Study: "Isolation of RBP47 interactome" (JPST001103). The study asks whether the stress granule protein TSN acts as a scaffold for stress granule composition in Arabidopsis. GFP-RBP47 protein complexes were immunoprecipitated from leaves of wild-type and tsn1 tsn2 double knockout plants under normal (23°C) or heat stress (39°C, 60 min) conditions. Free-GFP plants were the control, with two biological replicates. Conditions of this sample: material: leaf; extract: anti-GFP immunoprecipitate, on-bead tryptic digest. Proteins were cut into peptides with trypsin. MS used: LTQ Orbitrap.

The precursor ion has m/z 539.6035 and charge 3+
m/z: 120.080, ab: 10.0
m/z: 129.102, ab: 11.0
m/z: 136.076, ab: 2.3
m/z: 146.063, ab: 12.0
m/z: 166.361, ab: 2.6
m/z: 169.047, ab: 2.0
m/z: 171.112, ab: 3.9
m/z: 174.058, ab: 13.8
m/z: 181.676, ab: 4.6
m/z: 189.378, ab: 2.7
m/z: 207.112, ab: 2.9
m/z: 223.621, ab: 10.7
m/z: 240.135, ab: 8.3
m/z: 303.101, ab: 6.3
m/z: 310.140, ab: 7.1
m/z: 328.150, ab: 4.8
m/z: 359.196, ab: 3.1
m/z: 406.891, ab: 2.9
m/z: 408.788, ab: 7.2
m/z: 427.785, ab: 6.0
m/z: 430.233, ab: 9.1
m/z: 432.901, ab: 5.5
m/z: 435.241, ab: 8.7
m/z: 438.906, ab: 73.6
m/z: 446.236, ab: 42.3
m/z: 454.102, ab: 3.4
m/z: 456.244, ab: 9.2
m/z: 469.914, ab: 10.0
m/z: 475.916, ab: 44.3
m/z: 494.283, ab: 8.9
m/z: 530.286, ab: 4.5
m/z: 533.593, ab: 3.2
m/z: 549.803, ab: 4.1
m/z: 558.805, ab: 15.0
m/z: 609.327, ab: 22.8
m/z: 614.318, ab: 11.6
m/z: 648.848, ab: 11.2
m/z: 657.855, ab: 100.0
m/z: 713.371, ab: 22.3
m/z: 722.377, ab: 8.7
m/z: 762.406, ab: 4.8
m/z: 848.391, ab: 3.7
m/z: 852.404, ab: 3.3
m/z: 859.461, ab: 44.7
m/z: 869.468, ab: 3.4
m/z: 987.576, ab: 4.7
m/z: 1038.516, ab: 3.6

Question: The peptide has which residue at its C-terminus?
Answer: R = arginine.

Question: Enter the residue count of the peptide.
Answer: Residue count: 14.

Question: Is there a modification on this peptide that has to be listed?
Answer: Yes - acetylation on the N-terminus.

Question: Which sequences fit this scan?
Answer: [Acetyl]-MEPTEKPSTKPSSR
Confidence: confident, 99%

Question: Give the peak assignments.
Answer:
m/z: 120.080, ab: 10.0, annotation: unknown
m/z: 129.102, ab: 11.0, annotation: unknown
m/z: 136.076, ab: 2.3, annotation: unknown
m/z: 146.063, ab: 12.0, annotation: a1
m/z: 166.361, ab: 2.6, annotation: unknown
m/z: 169.047, ab: 2.0, annotation: unknown
m/z: 171.112, ab: 3.9, annotation: unknown
m/z: 174.058, ab: 13.8, annotation: b1
m/z: 181.676, ab: 4.6, annotation: unknown
m/z: 189.378, ab: 2.7, annotation: unknown
m/z: 207.112, ab: 2.9, annotation: unknown
m/z: 223.621, ab: 10.7, annotation: y4++
m/z: 240.135, ab: 8.3, annotation: unknown
m/z: 303.101, ab: 6.3, annotation: b2
m/z: 310.140, ab: 7.1, annotation: EPT-H2O internal
m/z: 328.150, ab: 4.8, annotation: EPT internal
m/z: 359.196, ab: 3.1, annotation: unknown
m/z: 406.891, ab: 2.9, annotation: unknown
m/z: 408.788, ab: 7.2, annotation: unknown
m/z: 427.785, ab: 6.0, annotation: unknown
m/z: 430.233, ab: 9.1, annotation: y8++
m/z: 432.901, ab: 5.5, annotation: unknown
m/z: 435.241, ab: 8.7, annotation: unknown
m/z: 438.906, ab: 73.6, annotation: y12+++
m/z: 446.236, ab: 42.3, annotation: y4
m/z: 454.102, ab: 3.4, annotation: unknown
m/z: 456.244, ab: 9.2, annotation: PTEK internal
m/z: 469.914, ab: 10.0, annotation: unknown
m/z: 475.916, ab: 44.3, annotation: unknown
m/z: 494.283, ab: 8.9, annotation: y9++
m/z: 530.286, ab: 4.5, annotation: unknown
m/z: 533.593, ab: 3.2, annotation: precursor-H2O+++
m/z: 549.803, ab: 4.1, annotation: y10-H2O++
m/z: 558.805, ab: 15.0, annotation: y10++
m/z: 609.327, ab: 22.8, annotation: y11++
m/z: 614.318, ab: 11.6, annotation: unknown
m/z: 648.848, ab: 11.2, annotation: y12-H2O++
m/z: 657.855, ab: 100.0, annotation: y12++
m/z: 713.371, ab: 22.3, annotation: y13-H2O++
m/z: 722.377, ab: 8.7, annotation: y13++
m/z: 762.406, ab: 4.8, annotation: y7
m/z: 848.391, ab: 3.7, annotation: unknown
m/z: 852.404, ab: 3.3, annotation: unknown
m/z: 859.461, ab: 44.7, annotation: y8
m/z: 869.468, ab: 3.4, annotation: unknown
m/z: 987.576, ab: 4.7, annotation: unknown
m/z: 1038.516, ab: 3.6, annotation: unknown